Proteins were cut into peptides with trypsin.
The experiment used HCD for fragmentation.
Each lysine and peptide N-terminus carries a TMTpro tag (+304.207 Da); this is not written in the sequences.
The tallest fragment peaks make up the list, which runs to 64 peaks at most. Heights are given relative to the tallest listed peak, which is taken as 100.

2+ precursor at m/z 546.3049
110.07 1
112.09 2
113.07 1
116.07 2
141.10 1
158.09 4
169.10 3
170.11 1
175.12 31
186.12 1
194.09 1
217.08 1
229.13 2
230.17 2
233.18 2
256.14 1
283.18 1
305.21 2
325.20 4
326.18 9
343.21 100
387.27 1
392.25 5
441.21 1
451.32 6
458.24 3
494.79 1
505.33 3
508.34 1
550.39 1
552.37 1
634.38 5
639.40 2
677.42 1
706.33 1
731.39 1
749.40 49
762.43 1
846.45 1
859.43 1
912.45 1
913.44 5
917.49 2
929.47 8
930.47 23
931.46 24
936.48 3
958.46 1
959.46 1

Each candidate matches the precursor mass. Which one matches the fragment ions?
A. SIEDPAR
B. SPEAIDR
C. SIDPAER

The answer is A.

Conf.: 85%
Runners-up: ISEDPAR (confidence 15%)
Annotation (top candidate): 175.12 y1, 343.21 y3, 458.24 y4, 392.25 b1, 505.33 b2, 634.38 b3, 749.40 b4, 846.45 b5, 917.49 b6, 158.09 y1-17, 229.13 y2-17, 325.20 y3-18, 326.18 y3-17, 441.21 y4-17, 731.39 b4-18, 141.10 int PA-28, 169.10 int PA, 112.09 imm(R-17), 305.21 tag ion